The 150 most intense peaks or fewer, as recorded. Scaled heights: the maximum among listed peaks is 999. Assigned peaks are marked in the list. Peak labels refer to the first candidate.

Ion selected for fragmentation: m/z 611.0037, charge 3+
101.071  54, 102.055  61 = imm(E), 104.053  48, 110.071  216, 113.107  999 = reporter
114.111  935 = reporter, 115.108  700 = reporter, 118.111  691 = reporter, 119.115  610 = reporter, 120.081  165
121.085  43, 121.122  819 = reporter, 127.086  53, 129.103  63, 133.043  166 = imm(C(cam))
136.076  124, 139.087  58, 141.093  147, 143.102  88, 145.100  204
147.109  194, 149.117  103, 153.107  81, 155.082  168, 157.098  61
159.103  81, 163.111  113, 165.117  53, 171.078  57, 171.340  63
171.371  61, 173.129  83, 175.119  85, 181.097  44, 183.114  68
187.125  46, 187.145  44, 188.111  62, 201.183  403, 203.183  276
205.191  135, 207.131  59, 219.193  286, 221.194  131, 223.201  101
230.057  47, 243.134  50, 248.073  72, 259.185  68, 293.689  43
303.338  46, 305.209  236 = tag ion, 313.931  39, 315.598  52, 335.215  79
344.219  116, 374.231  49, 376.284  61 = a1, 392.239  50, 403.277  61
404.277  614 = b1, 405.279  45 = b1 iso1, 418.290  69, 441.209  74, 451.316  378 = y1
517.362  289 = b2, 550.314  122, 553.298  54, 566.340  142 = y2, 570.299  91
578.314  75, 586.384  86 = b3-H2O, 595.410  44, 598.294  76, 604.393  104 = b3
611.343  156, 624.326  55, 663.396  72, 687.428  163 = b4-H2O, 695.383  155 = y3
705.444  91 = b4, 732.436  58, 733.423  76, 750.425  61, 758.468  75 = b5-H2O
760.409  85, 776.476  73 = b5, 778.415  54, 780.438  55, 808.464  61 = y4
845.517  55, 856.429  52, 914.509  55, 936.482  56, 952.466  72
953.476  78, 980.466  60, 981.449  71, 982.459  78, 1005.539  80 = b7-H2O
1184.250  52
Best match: (itraq8)-VISTAC(cam)SLEDK(itraq8) (99%)
Mods: an iTRAQ 8-plex tag on the N-terminus, carbamidomethylation on C6 and an iTRAQ 8-plex tag on K11; Elemental formula: C64[13C]14H135N19[15N]2O26S; Error: -6.8 ppm; Explained intensity: 53%; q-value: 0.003

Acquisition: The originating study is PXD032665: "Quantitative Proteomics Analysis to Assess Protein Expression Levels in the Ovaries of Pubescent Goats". Biological source: Capra hircus. Sample details: strain: Anhui white goat; material: ovary; itraq mix: prepubertal and pubertal ovaries. Proteins were cut into peptides with trypsin. MS/MS acquired on Q Exactive HF.